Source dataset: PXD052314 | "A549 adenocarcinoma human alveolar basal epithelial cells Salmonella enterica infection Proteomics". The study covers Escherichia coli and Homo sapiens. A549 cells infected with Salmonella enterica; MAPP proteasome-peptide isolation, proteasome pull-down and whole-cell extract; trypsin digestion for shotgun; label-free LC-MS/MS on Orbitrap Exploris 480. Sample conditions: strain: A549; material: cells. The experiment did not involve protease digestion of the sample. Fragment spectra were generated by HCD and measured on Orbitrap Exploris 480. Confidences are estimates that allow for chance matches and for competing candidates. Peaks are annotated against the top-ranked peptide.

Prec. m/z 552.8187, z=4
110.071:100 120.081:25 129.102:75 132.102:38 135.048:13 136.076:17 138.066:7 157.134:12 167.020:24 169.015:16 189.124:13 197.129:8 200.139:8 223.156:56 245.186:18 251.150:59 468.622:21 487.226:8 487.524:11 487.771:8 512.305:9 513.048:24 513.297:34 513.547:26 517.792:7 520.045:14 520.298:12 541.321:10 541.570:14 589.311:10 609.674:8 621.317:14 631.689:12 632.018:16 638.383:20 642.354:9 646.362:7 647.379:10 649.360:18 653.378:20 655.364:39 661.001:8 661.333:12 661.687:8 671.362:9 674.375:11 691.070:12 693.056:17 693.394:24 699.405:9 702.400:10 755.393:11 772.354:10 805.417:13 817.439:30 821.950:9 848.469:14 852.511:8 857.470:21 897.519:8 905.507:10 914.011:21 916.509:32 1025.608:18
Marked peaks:
mz,ion
132.10,y1 +L
245.19,y2 +L
674.38,y6
805.42,y7 +M
653.38,y17^3
691.07,y18^3 +L
251.15,b2 +HL
517.79,b9^2
638.38,b11^2 +LK
468.62,b12^3 +K
512.31,b13^3 +M
631.69,b16^3 +DDK
655.36,b17^3 +A
693.06,b18^3 +L
223.16,a2
110.07,immonium H
632.02,b16^3 M+1
693.39,b18^3 M+1
What it could be: {"HLGSQLLRELKKMDDKALL": 0.99}
Modified residues: none
Monoisotopic mass: 2207.2460 Da
Precursor error: -0.1 ppm
Cleavages seen: 9 of 18
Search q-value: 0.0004
Protein: 26S proteasome non-ATPase regulatory subunit 11 (PSMD11, O00231)
Residues: 148-166
Taxon: Homo sapiens
Measured neutral mass: 2207.246 Da
Residues whose order the peaks leave open: G3-E9, L10-K11, D14-K16